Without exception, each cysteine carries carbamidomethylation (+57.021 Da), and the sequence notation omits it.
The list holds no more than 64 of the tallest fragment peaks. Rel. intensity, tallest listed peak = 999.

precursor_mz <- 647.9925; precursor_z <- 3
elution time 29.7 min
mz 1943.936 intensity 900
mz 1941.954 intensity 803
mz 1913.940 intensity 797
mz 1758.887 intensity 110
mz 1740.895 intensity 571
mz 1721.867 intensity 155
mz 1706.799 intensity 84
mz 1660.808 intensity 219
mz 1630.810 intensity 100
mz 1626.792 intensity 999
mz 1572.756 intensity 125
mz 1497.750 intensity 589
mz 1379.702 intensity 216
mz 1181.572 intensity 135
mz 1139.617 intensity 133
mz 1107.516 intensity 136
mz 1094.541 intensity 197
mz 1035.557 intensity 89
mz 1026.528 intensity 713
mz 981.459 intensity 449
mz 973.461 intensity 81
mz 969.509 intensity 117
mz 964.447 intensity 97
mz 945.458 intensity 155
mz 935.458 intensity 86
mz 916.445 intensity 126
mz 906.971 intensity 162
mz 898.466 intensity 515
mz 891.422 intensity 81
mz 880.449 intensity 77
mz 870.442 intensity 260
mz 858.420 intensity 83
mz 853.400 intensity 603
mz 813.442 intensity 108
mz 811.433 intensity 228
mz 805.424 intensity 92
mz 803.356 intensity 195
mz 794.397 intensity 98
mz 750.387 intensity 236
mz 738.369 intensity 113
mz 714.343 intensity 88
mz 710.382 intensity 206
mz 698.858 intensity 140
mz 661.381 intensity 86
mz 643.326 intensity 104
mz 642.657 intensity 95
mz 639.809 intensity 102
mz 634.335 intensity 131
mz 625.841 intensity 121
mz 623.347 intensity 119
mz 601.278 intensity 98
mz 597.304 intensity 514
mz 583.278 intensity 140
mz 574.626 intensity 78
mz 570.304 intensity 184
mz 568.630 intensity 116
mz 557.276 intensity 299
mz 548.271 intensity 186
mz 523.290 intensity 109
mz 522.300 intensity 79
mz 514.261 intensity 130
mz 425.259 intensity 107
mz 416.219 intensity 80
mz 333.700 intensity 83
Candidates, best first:
  MALETEQIGASTLGDLHR: 0.99
PTMs: none
Molecular formula: C81H136N24O29S
Precursor error: -3.6 ppm
Organism: Periconia digitata
Precursor neutral mass: 1940.956 Da
Residues whose order the peaks leave open: M1-A2, G14-D15, H17-R18
Marked peaks: y(3) at 425.26, y(5) at 597.30, y(6) at 710.38, y(7) at 811.43, y(8) at 898.47, y(9) at 969.51, y(10) at 1026.53, y(11) at 1139.62, y(11)++ at 570.30, y(12)++ at 634.34, y(13)++ at 698.86, y(14) at 1497.75, y(15) at 1626.79, y(16)++ at 870.44, b(7) at 803.36, b(8) at 916.45, b(9) at 973.46, b(16) at 1630.81, y(7)-NH3 at 794.40, y(8)-H2O at 880.45, y(13)-NH3 at 1379.70, y(16)-H2O at 1721.87, a(9) at 945.46, prec at 1941.95
Likely interfering peptide: ISIQDDTSFIR, charge 2, m/z 647.83; its peaks: y(4) at 522.30, y(5) at 623.35, y(6) at 738.37, y(7) at 853.40, y(8) at 981.46, y(9) at 1094.54, y(10) at 1181.57

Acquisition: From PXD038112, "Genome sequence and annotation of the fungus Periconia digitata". The sample derives from Periconia digitata. The sample: strain: Y3 (CNCM I-4278); material: mycelium. Digestion: trypsin. MS used: timsTOF Pro.